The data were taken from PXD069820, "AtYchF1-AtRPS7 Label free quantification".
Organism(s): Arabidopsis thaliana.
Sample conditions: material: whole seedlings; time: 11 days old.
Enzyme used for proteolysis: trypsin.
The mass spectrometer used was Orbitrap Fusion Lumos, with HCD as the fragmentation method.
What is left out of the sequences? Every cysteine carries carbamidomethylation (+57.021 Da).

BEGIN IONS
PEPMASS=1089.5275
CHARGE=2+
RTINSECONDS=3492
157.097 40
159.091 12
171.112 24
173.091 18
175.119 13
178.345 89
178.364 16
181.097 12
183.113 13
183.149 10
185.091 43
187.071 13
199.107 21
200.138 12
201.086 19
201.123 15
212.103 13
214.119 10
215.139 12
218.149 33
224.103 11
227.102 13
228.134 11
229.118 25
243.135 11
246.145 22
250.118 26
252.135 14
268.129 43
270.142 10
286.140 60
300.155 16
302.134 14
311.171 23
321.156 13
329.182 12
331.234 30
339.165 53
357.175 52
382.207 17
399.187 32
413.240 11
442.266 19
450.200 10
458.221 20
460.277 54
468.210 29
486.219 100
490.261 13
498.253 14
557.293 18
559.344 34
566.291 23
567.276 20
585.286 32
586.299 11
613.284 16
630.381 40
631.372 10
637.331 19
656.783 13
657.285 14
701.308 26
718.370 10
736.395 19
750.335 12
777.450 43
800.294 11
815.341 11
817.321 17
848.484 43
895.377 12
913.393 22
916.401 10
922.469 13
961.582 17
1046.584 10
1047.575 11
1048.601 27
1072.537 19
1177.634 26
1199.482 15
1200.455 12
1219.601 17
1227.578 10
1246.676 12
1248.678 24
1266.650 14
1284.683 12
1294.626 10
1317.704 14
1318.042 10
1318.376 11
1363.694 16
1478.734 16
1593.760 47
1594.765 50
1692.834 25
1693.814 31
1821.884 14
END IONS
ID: SPTAEVDDDAESLAFAVELAK
ID confidence: 99%
Elemental formula: C94H148N22O37
Error: +1.3 ppm
Share of listed intensity explained: 63%
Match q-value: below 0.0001
Neutral mass: 2177.040 Da
Stretches of unproven order: S1-P2, S12-L13, A20-K21
Fragment matches:
- 157.097: a(2)
- 171.112: internal AV
- 173.091: internal TA
- 181.097: internal PT-H2O
- 185.091: b(2)
- 187.071: internal DA
- 199.107: internal PT
- 200.138: y(2)-H2O
- 201.086: internal AE
- 201.123: y(2)-NH3
- 215.139: internal EL-CO
- 218.149: y(2)
- 229.118: internal EV
- 243.135: internal EL
- 252.135: internal PTA-H2O
- 268.129: b(3)-H2O
- 270.142: internal PTA
- 286.140: b(3)
- 300.155: internal AEV
- 302.134: internal TAE
- 329.182: a(4)
- 331.234: y(3)
- 339.165: b(4)-H2O
- 357.175: b(4)
- 399.187: internal PTAE
- 413.240: internal AVEL
- 442.266: y(4)-H2O
- 458.221: a(5)
- 460.277: y(4)
- 468.210: b(5)-H2O
- 486.219: b(5)
- 498.253: internal PTAEV
- 557.293: a(6)
- 559.344: y(5)
- 567.276: b(6)-H2O
- 585.286: b(6)
- 613.284: internal PTAEVD
- 630.381: y(6)
- 777.450: y(7)
- 815.341: b(8)
- 848.484: y(8)
- 1048.601: y(10)
- 1177.634: y(11)
- 1248.678: y(12)
- 1363.694: y(13)
- 1478.734: y(14)
- 1593.760: y(15)
- 1594.765: y(15) 13C
- 1692.834: y(16)
- 1821.884: y(17)